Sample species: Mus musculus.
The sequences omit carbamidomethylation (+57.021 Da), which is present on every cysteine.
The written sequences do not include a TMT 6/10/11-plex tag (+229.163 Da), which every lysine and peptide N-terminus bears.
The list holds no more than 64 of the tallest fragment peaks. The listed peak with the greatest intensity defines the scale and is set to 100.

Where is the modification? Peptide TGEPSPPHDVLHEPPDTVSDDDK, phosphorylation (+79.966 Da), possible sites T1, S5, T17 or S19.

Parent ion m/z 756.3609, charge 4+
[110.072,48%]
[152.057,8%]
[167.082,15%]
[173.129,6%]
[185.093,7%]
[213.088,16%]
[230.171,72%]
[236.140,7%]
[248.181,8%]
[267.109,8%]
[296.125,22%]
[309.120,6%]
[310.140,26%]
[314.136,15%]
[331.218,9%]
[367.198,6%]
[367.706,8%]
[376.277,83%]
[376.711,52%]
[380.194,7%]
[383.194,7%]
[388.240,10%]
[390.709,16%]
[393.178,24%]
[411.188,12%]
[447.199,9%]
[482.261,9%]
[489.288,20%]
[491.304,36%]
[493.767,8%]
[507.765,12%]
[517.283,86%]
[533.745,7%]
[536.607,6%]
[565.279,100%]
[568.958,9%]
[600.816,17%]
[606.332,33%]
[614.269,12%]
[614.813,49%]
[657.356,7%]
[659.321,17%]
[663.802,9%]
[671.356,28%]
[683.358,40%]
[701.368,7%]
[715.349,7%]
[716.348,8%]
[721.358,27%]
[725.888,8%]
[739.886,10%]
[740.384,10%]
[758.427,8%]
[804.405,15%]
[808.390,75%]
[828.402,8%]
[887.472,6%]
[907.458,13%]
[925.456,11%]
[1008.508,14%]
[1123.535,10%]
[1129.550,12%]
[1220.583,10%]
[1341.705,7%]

The modification resides on S5; written in full, TGEPS[Phospho]PPHDVLHEPPDTVSDDDK. Checked against b1 at 331.218, b2 at 388.240 and b3 at 517.283: S5 fits, no fit for T1. Agreement with b9²⁺ at 614.269, y10²⁺ at 659.321 and y7 at 1008.508 is found for S5 but not for T17. Checked against y10²⁺ at 659.321, y5 at 808.390 and y7 at 1008.508: S5 fits, no fit for S19.

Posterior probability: 99%
Peaks accounted for:
imm. H: 110.07
int PD-CO: 185.09
int PD: 213.09
tag ion: 230.17
int HE: 267.11
int PDT-H2O: 296.13
int PPD: 310.14
int PDT: 314.14
b1: 331.22
y1: 376.28
int LHE: 380.19
b2: 388.24
int PPDT: 411.19
int PPHD: 447.20
a3: 489.29
y2: 491.30
b8-H3PO4²⁺: 507.77
b3: 517.28
b9-H3PO4²⁺: 565.28
y3: 606.33
b9²⁺: 614.27
b10-H3PO4²⁺: 614.81
y10²⁺: 659.32
b10²⁺: 663.80
b11-H3PO4²⁺: 671.36
b5-H3PO4: 683.36
y4: 721.36
b12-H3PO4²⁺: 739.89
b12-H3PO4²⁺ 13C: 740.38
b13-H3PO4²⁺: 804.41
y5: 808.39
y6: 907.46
y7: 1008.51
y8: 1123.54
b9-H3PO4: 1129.55
y9: 1220.58
b11-H3PO4: 1341.71